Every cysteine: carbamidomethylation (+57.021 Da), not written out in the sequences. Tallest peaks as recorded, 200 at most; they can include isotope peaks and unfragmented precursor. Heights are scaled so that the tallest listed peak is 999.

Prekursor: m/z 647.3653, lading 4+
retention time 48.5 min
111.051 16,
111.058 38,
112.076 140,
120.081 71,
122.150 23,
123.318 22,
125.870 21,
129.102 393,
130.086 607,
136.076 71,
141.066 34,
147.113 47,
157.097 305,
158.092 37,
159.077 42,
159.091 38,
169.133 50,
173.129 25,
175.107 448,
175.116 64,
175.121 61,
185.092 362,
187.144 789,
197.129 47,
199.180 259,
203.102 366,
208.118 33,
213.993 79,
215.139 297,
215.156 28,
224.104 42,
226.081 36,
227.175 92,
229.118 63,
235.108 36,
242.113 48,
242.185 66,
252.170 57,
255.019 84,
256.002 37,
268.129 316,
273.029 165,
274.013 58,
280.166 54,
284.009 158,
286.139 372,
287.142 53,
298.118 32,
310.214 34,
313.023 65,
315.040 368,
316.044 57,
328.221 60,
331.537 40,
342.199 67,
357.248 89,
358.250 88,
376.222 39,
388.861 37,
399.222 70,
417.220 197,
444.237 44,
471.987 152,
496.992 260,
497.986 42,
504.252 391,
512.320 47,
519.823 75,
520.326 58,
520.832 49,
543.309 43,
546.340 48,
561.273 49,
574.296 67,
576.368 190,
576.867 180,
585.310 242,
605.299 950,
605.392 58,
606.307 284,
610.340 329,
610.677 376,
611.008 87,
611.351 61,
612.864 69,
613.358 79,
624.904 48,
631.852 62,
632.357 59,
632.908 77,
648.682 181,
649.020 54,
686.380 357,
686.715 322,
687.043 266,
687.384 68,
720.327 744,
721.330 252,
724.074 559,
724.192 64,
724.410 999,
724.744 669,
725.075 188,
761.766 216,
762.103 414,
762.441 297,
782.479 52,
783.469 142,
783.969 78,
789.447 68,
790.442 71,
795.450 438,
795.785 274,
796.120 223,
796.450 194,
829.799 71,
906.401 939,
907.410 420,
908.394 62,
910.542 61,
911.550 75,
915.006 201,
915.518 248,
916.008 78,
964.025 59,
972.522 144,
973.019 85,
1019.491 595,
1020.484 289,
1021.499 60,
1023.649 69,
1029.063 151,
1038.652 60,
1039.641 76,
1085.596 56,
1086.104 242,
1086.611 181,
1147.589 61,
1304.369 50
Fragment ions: 158.092 y1-NH3, 159.091 imm(W), 175.107 a2, 175.121 y1, 185.092 b2-H2O, 187.144 internal-TI-CO, 197.129 internal-TI-H2O, 199.180 internal-IL-CO, 203.102 b2, 215.139 internal-TI, 227.175 internal-IL, 229.118 internal-LD, 242.185 internal-KL, 286.139 b3-H2O, 287.142 b3-H2O M+1, 310.214 internal-TIL-H2O, 328.221 internal-TIL, 342.199 internal-LLD, 399.222 b4-H2O, 417.220 y4, 504.252 y5, 574.296 y10++, 605.299 y6, 606.307 y6 M+1, 610.340 y16+++, 610.677 y16+++ M+1, 611.008 y16+++ M+2, 686.380 y18+++, 686.715 y18+++ M+1, 720.327 y7, 721.330 y7 M+1, 724.074 b19+++, 724.410 b19+++ M+1, 724.744 b19+++ M+2, 725.075 b19+++ M+3, 761.766 y20+++, 762.103 y20+++ M+1, 762.441 y20+++ M+2, 795.450 y21+++, 795.785 y21+++ M+1, 796.120 y21+++ M+2, 796.450 y21+++ M+3, 906.401 y8, 907.410 y8 M+1, 915.006 y16++, 972.522 y17++, 973.019 y17++ M+1, 1019.491 y9, 1029.063 y18++, 1147.589 y10
Proposed sequence: TTTILLDGQRVKLKLWDTSGQGR, very strong, 99%
Modifications: none | Monoisotopic mass: 2585.4289 Da | Error: +1.2 ppm | Matched intensity: 63% | Bonds covered: 13 of 22

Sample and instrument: Source organism: Homo sapiens. Digestion enzyme: trypsin. Frag. method: HCD.